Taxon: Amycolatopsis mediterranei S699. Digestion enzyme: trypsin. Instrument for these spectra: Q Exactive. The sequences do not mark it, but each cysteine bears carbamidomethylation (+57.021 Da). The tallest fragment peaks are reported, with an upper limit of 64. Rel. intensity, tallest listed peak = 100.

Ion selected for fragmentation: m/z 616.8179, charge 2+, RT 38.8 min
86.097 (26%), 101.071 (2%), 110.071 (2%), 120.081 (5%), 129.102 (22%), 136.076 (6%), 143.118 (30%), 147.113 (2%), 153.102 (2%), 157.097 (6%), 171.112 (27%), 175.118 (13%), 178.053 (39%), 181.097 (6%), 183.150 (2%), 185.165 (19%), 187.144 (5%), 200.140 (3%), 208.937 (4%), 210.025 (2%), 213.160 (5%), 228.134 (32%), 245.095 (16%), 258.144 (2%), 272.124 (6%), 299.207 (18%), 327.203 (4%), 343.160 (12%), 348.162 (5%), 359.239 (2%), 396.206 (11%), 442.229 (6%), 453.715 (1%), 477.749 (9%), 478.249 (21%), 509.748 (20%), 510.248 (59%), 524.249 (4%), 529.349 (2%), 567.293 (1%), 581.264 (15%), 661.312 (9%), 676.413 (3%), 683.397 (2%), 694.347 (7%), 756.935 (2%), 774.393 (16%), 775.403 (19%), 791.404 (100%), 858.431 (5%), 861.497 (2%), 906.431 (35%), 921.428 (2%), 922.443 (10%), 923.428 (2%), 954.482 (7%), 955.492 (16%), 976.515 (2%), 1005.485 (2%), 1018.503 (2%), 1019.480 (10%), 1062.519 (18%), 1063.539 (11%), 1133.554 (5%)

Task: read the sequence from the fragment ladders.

From precursor m/z 616.8179 and charge 2+, the neutral mass comes to 1231.621 Da.

With water plus a proton (19.018) as the starting point, the y ladder from the C-terminus reads:
y1 175.118: +156.100 = R
y ion 524.249: +349.131 = a gap consistent with W + Y
y ion 581.264: +57.015 = G
y ion 694.347: +113.083 = L/I
y ion 791.404: +97.057 = P
y ion 906.431: +115.027 = D
y ion 1005.485: +99.054 = V
y ion 1062.519: +57.034 = G
y ion 1133.554: +71.035 = A
Taking the last y ion from MH+ leaves 99.07 = V

b ladder, read from the N-terminal end, beginning with a proton (1.007):
b2 171.112: +170.105 = a gap consistent with A + V, or G + L/I
b3 228.134: +57.022 = G
b4 327.203: +99.069 = V
b5 442.229: +115.026 = D

Together the steps give VAGVDPLG<349.131>R, with each open stretch written as its mass. Any L could be I.

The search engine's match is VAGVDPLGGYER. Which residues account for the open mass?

349.131 = GYE (calculated 349.127)
Peptide mass: 1231.620 Da (calculated).

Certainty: 0.99
Marked peaks: 175.118 [y1]; 524.249 [y4]; 581.264 [y5]; 694.347 [y6]; 791.404 [y7]; 396.206 [y7^2+]; 906.431 [y8]; 453.715 [y8^2+]; 1005.485 [y9]; 1062.519 [y10]; 1133.554 [y11]; 171.112 [b2]; 228.134 [b3]; 327.203 [b4]; 442.229 [b5]; 153.102 [b2-H2O]; 143.118 [a2]; 200.140 [a3]; 299.207 [a4]; 129.102 [int GV-CO]; 157.097 [int GV]; 272.124 [int GVD]; 343.160 [int AGVD]; 86.097 [Imm-L/I]; 136.076 [Imm-Y]
Probable second peptide in the scan: VASDGQFAVLAR (2+, m/z 617.34): 258.144 [b3]; 359.239 [y3]; 676.413 [y6]; 861.497 [y8]; 976.515 [y9]